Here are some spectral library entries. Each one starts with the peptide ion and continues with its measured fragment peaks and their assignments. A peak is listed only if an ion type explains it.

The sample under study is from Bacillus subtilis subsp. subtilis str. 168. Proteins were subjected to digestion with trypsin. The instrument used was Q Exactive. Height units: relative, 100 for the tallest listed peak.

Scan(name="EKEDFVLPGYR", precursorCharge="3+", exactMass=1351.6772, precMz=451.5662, moz=[120.081, 136.077, 175.119, 240.135, 246.632, 258.145, 395.206, 475.230, 492.257, 605.337], intensity=[28, 8, 17, 7, 11, 8, 12, 12, 100, 4], assignment=["immonium F", "immonium Y", "y1", "b2-H2O", "y4^2", "b2", "y3", "y4-NH3", "y4", "y5"])
Confidence in the match: almost certain

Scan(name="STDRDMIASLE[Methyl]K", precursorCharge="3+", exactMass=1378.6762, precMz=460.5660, moz=[129.102, 130.086, 147.113, 171.077, 272.161, 290.173, 490.286, 561.323, 575.243, 706.281], intensity=[100, 51, 82, 40, 55, 37, 32, 99, 61, 75], assignment=["y1-H2O", "y1-NH3", "y1", "b2-H2O", "y2-H2O", "y2", "y4", "y5", "b5", "b6"])
Confidence in the match: highly likely